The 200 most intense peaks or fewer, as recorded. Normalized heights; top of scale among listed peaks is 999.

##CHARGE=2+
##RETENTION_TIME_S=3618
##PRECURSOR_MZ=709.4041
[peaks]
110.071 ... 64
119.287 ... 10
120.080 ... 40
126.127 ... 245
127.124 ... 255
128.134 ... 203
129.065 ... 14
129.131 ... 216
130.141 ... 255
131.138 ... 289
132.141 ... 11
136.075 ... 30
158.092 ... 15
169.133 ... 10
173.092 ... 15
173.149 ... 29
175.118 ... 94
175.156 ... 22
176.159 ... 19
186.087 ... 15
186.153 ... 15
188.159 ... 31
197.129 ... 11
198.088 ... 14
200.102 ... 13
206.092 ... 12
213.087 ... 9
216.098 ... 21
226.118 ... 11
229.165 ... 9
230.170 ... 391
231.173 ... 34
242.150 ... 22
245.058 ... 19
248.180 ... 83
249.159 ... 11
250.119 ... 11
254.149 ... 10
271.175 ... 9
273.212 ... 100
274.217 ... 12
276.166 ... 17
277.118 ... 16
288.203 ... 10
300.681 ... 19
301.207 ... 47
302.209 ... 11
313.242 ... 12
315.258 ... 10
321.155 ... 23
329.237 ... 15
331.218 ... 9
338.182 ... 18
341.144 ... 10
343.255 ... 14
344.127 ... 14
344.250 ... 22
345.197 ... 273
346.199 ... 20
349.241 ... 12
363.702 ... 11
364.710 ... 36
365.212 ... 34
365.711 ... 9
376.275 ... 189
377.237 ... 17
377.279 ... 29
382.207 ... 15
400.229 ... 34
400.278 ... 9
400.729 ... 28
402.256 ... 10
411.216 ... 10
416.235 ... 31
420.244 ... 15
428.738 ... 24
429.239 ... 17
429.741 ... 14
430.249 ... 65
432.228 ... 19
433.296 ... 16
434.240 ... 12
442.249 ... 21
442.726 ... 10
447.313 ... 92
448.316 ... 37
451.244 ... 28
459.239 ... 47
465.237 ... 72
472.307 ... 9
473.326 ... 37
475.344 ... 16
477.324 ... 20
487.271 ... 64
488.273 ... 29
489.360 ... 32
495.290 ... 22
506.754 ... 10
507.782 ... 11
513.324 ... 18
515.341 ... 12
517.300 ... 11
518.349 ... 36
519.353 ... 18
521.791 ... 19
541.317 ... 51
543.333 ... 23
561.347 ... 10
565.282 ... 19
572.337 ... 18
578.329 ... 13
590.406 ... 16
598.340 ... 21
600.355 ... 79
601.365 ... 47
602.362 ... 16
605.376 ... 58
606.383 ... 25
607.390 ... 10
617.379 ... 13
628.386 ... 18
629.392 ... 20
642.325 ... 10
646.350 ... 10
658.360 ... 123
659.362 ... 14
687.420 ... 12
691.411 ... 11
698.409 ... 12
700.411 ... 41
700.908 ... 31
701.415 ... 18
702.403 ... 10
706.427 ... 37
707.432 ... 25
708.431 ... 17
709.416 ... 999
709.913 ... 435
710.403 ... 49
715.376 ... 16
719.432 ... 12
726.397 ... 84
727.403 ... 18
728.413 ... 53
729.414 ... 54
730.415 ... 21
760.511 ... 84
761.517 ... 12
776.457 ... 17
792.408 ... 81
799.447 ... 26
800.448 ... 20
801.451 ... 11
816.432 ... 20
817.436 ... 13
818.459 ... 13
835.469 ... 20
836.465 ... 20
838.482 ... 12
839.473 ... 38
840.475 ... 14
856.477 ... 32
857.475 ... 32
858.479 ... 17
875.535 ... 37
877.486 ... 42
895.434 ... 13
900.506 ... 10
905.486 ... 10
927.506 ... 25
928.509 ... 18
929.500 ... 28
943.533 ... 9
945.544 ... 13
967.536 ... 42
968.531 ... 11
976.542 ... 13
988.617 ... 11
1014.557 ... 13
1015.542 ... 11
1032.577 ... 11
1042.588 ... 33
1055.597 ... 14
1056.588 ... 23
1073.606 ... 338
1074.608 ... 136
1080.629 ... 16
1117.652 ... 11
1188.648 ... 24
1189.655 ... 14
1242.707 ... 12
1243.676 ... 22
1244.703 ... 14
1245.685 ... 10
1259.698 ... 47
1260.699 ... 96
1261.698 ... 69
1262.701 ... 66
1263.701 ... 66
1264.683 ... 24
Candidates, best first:
1. (tmt)-DPVGQLQLYR (confidence 0.99)
Modifications: a TMT 6/10/11-plex tag on the N-terminus | Precursor error: +0.6 ppm | Bonds covered: 9 of 9 | Protein: Cyclic AMP-dependent transcription factor ATF-6 beta (Atf6b, O35451) | Measured neutral mass: 1416.794 Da | Order taken from the database: none
Marked peaks: 230.170 is tag ion; 1073.606 is y9; 131.138 is reporter; 345.197 is b1; 130.141 is reporter; 127.124 is reporter; 126.127 is reporter; 129.131 is reporter; 128.134 is reporter; 1074.608 is y9 isotope; 175.118 is y1; 726.397 is b5; 541.317 is b3; 967.536 is b7; 877.486 is y7; 839.473 is b6; 231.173 is tag ion isotope; 136.075 is immonium Y; 321.155 is y2-NH3; 1056.588 is y9-NH3; 1243.676 is b9; 495.290 is int. PVGQL; 442.249 is b2; 598.340 is b4; 346.199 is b1 isotope; 727.403 is b5 isotope; 513.324 is a3; 338.182 is y2; 1080.629 is b8; 382.207 is int. PVGQ; 158.092 is y1-NH3; 840.475 is b6 isotope; 434.240 is y3-NH3; 968.531 is b7 isotope; 132.141 is reporter isotope; 254.149 is int. PVG

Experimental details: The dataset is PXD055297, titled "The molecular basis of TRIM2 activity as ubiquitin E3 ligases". Species in the dataset: Homo sapiens and Mus musculus. Peptides were generated by digestion with trypsin. The fragmentation method was HCD.